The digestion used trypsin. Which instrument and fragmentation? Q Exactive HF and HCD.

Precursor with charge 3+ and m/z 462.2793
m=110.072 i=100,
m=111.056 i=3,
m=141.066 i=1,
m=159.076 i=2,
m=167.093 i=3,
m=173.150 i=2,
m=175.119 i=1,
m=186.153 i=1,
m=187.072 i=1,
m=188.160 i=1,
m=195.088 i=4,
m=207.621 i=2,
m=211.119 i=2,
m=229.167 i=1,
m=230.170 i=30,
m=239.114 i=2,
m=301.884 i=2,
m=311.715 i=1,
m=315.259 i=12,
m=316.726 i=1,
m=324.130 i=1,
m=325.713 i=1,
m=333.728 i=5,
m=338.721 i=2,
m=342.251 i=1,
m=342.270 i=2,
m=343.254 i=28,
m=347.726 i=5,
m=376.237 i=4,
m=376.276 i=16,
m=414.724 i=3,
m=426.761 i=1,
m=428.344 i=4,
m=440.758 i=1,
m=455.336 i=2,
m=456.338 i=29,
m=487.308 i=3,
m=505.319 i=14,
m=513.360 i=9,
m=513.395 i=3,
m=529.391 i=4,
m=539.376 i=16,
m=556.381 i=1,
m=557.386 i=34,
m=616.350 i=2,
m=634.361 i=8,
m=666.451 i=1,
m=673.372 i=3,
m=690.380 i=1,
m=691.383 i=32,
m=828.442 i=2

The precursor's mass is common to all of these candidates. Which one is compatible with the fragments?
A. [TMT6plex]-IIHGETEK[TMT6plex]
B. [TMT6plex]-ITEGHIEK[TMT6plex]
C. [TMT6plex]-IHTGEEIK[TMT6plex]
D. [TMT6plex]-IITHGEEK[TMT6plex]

D, which is [TMT6plex]-IITHGEEK[TMT6plex]. Matched fragment ions of the b and y series: 6 for A, 4 for B, 2 for C and 12 for D.

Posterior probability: 0.99
Identified fragments: 376.276 y1; 505.319 y2; 634.361 y3; 691.383 y4; 828.442 y5; 414.724 y5^2; 343.254 b1; 456.338 b2; 557.386 b3; 347.726 b4^2; 376.237 b5^2; 440.758 b6^2; 487.308 y2-18; 616.350 y3-18; 673.372 y4-18; 539.376 b3-18; 338.721 b4-18^2; 315.259 a1; 428.344 a2; 529.391 a3; 159.076 internal-GE-28; 167.093 internal-HG-28; 187.072 internal-GE; 195.088 internal-HG; 211.119 internal-TH-28; 239.114 internal-TH; 324.130 internal-HGE; 110.072 immonium H; 230.170 cleaved tag